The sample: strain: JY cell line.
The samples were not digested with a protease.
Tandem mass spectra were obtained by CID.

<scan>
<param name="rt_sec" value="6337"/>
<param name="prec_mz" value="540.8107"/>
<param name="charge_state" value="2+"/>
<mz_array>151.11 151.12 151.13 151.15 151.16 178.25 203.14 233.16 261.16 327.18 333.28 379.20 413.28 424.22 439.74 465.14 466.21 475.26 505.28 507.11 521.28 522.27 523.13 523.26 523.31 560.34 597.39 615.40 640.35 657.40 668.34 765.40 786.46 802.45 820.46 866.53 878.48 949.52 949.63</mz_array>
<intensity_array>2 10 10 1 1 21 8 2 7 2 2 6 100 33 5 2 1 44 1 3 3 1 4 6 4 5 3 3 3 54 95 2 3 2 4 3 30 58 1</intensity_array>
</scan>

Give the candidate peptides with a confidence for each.
FLYPFPLAL
Confidence: very high

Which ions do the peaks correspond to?
203.14 y_2, 233.16 a_2, 261.16 b_2, 413.28 y_4, 424.22 b_3, 521.28 b_4, 560.34 y_5, 640.35 a_5, 657.40 y_6, 668.34 b_5, 765.40 b_6, 820.46 y_7, 878.48 b_7, 949.52 b_8

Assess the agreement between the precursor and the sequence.
Compared with the calculated m/z (540.8101), the error amounts to +1.2 ppm.

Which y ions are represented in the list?
y2, y4, y5, y6 and y7.

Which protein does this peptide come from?
Transmembrane protein 41B (TMEM41B, Q5BJD5), residues 141 to 149.

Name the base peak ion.
m/z: 413.28 | Ion: y_4 | Description: the last 4 residues (PLAL), charge 1+